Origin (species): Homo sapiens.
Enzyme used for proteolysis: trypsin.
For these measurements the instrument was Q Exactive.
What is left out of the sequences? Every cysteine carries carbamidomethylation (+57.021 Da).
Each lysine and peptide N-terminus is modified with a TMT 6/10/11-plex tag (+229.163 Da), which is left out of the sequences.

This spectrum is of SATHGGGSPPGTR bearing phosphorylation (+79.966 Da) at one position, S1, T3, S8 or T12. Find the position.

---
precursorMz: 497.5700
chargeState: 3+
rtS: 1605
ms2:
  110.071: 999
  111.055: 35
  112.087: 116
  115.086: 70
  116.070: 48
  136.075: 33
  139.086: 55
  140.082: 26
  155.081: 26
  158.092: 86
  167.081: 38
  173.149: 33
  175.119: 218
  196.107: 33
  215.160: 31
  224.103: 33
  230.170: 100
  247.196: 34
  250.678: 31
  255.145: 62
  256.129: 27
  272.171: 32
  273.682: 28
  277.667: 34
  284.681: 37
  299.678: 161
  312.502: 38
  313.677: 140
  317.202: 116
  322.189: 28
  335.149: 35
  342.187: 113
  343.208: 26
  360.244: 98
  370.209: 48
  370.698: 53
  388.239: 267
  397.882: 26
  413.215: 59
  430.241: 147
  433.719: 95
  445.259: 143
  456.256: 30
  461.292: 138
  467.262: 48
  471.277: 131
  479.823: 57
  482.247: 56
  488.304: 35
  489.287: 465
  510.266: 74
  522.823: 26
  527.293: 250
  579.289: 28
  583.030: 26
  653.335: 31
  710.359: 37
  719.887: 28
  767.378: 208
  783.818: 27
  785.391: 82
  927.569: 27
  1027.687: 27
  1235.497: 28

The modification sits at S8, so the peptide is SATHGGGS(ph)PPGTR. There is a fit between y4 at 430.241 and y5 at 527.293 and S8, and none between y4 at 430.241 and y5 at 527.293 and T12. The evidence from b4 2+ at 313.677, b5 2+ at 342.187 and b3 at 489.287 fits S8 and not T3. What is seen for b4 2+ at 313.677, b2 at 388.239 and b3 at 489.287 fits S8 and does not fit S1.

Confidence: 0.99
Explained peaks: immonium H = 110.071, immonium R-NH3 = 112.087, PG internal = 155.081, y1-NH3 = 158.092, y1 = 175.119, tag ion = 230.170, y5-H2O 2+ = 255.145, PGT internal = 256.129, b4 2+ = 313.677, b1 = 317.202, b5 2+ = 342.187, a2 = 360.244, b6 2+ = 370.698, b2 = 388.239, y4-NH3 = 413.215, y4 = 430.241, b8-H3PO4 2+ = 433.719, a3 = 461.292, b3-H2O = 471.277, b9-H3PO4 2+ = 482.247, b3 = 489.287, y5-NH3 = 510.266, y5 = 527.293, y7-H3PO4 = 653.335, y8-H3PO4 = 710.359, y9-H3PO4 = 767.378